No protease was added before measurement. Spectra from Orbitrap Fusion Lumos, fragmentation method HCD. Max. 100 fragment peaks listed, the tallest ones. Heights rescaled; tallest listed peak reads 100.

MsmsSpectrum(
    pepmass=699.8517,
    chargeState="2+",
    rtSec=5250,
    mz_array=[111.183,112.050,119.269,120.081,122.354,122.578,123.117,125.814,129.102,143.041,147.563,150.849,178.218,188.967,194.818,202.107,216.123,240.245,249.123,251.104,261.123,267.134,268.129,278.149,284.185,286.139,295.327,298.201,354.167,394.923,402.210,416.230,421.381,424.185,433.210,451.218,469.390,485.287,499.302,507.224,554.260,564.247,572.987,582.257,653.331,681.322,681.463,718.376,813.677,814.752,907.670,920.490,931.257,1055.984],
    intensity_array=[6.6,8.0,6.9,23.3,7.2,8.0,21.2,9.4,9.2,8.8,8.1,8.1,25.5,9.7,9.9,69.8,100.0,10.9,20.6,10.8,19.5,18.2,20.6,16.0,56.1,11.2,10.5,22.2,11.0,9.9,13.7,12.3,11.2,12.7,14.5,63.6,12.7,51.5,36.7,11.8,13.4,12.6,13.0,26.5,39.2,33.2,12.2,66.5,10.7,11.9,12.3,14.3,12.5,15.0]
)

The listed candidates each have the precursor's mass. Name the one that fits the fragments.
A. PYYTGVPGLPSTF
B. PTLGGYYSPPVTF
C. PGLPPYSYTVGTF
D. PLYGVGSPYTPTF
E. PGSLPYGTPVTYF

It is A, PYYTGVPGLPSTF. Matched b and y ions by option: 8 for A, 1 for B, 1 for C, 1 for D and 0 for E.

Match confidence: confident, 99%
Explained peaks: 718.376 y_7, 451.218 y_4, 653.331 a_6, 681.322 b_6, 582.257 b_5, 120.081 imm. F, 268.129 PST-H2O internal, 249.123 y_2-H2O, 261.123 b_2, 267.134 y_2, 433.210 y_4-H2O, 554.260 a_5, 424.185 b_3, 564.247 b_5-H2O, 507.224 b_4-H2O, 286.139 PST internal, 354.167 y_3